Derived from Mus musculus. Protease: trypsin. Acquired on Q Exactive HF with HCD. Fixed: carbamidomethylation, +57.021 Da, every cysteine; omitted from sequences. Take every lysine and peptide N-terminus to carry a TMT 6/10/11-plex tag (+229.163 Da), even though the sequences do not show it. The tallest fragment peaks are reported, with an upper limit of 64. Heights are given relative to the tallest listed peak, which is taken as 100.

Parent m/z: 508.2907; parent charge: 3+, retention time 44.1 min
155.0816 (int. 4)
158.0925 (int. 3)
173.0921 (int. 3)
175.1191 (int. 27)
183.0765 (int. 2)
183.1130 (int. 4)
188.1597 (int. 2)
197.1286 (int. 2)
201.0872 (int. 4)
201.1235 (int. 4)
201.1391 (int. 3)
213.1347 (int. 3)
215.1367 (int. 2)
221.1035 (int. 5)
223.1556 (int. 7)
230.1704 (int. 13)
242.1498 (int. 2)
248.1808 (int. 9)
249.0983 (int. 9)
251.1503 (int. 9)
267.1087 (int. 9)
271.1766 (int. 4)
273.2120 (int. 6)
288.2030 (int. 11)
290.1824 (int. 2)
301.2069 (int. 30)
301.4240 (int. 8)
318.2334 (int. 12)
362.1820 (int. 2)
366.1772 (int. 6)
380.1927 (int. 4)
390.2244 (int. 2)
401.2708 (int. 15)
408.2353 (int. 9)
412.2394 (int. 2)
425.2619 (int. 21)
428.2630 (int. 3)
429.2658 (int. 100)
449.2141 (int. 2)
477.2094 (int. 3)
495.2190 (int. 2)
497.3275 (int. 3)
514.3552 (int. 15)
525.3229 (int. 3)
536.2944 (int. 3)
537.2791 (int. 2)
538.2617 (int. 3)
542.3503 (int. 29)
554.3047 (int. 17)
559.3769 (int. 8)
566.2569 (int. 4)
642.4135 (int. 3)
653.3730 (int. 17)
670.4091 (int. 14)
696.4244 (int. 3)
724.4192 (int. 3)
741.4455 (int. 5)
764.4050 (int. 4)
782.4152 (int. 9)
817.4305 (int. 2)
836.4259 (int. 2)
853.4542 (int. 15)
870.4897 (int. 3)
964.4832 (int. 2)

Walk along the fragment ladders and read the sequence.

From precursor m/z 508.2907 and charge 3+, the neutral mass comes to 1521.850 Da.

Stepping through the y ions from the C-terminus, beginning from water plus a proton (19.018):
y1 175.1191: +156.1013 = R
y2 288.2030: +113.0839 = L/I
y3 425.2619: +137.0589 = H
y4 554.3047: +129.0428 = E
y5 653.3730: +99.0683 = V
y6 782.4152: +129.0422 = E
y7 853.4542: +71.0390 = A
Step from the final y ion to the whole peptide (MH+): 669.40 = residues not identified by this step

The b series is read from the N-terminus and starts from a proton (1.007):
b1 301.2069: +300.1996 = A with the terminal +229.16
b2 429.2658: +128.0589 = Q
b3 542.3503: +113.0845 = L/I
b4 670.4091: +128.0588 = Q
b5 741.4455: +71.0364 = A
b6 870.4897: +129.0442 = E

Assigned peptide AQLQAEVEHLR, theoretical mass 1521.847 Da. Caveat: nothing in these steps tells L from I.

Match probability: 99%
Annotated peaks:
y1-17 158.0925
internal AE-28 173.0921
y1 175.1191
internal AE-18 183.0765
internal AE 201.0872
y3(2+) 213.1347
internal HL-28 223.1556
tag ion 230.1704
internal QL 242.1498
internal EH-18 249.0983
internal HL 251.1503
internal EH 267.1087
y2-17 271.1766
a1 273.2120
y2 288.2030
b1 301.2069
internal EHL-18 362.1820
internal VEH 366.1772
internal EHL 380.1927
a2 401.2708
y3-17 408.2353
b2-17 412.2394
y3 425.2619
b2 429.2658
internal EVEH 495.2190
a3 514.3552
b3-17 525.3229
y4-18 536.2944
y4-17 537.2791
b3 542.3503
y4 554.3047
a4 642.4135
y5 653.3730
b4 670.4091
b5-17 724.4192
b5 741.4455
y6-18 764.4050
y6 782.4152
y7-17 836.4259
y7 853.4542
b6 870.4897
y8-17 964.4832